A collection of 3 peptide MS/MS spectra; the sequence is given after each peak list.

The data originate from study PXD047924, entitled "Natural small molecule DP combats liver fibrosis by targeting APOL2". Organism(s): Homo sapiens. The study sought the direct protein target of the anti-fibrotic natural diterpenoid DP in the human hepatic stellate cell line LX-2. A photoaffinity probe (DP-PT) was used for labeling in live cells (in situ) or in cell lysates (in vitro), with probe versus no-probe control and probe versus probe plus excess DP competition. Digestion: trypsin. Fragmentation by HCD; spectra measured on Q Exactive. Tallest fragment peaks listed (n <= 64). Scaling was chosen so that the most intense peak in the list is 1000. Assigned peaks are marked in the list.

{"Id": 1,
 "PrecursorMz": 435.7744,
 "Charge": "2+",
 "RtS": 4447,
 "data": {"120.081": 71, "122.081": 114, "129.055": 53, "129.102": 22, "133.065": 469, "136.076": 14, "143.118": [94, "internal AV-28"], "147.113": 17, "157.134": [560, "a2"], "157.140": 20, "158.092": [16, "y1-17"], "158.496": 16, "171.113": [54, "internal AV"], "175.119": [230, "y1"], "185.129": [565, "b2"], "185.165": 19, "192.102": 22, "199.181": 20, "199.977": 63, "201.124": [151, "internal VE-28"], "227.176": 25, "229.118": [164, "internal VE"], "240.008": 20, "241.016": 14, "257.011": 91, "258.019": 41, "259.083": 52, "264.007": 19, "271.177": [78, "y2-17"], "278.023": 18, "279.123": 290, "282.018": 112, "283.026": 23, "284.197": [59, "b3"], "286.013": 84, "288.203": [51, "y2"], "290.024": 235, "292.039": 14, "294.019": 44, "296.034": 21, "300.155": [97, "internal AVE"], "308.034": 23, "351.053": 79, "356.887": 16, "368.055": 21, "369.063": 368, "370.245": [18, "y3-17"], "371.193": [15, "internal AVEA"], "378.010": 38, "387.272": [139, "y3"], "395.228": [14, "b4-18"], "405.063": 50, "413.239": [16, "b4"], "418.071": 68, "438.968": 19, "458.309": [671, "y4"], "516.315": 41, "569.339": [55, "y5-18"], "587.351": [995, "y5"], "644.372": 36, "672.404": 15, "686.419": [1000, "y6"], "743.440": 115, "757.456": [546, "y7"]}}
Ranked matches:
#1 LAVEAVLR (prob. 99%)
Elemental formula: C39H71N11O11
Monoisotopic mass: 869.5335 Da
Precursor mass error: +0.9 ppm
Explained intensity: 66%
Backbone bonds with an ion: 7 of 7

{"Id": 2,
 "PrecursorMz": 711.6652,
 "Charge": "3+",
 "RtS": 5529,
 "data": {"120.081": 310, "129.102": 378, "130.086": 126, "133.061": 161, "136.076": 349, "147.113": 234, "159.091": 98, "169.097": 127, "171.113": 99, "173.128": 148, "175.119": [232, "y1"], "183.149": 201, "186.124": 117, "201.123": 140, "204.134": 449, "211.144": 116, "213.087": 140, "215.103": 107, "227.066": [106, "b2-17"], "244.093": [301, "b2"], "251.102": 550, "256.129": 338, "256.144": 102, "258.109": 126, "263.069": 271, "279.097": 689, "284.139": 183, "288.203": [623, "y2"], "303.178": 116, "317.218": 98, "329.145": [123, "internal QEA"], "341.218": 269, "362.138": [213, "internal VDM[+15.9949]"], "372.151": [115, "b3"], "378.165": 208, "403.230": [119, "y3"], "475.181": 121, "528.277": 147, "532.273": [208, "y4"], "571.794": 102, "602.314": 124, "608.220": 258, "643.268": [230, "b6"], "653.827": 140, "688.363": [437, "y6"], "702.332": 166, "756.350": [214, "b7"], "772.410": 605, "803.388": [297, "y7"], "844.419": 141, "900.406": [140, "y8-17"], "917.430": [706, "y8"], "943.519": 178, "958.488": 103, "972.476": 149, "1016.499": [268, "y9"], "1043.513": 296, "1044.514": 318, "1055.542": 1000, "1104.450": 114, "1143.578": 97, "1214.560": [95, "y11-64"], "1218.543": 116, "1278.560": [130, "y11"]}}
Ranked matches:
#1 DQQEAALVDM[+15.9949]VNDGVEDLR (prob. 99%)
Elemental formula: C86H141N25O36S
Monoisotopic mass: 2131.9692 Da
Precursor mass error: +2.2 ppm
Explained intensity: 30%
Backbone bonds with an ion: 13 of 18

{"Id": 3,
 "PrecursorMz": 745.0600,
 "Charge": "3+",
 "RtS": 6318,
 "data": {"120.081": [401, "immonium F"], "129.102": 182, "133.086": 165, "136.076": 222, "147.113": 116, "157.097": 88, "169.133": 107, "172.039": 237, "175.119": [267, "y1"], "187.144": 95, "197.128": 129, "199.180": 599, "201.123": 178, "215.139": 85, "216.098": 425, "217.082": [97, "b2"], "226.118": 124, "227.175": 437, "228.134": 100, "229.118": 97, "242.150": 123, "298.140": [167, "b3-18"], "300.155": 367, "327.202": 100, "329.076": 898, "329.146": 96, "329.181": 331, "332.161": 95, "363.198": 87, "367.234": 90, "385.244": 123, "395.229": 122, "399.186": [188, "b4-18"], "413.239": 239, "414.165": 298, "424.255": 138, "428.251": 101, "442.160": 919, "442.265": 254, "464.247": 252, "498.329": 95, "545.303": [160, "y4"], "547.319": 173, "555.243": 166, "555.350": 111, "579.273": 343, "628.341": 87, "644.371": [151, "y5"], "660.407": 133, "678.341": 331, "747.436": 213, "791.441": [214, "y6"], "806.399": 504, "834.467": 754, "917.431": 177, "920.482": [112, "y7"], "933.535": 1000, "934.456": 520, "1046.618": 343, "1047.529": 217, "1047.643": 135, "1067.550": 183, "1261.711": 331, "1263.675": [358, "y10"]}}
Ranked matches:
#1 DTVTISGPQAPVFEFVEQLR (prob. 90%)
Elemental formula: C101H157N25O32
Monoisotopic mass: 2232.1426 Da
Precursor mass error: +6.9 ppm
Explained intensity: 13%
Backbone bonds with an ion: 7 of 19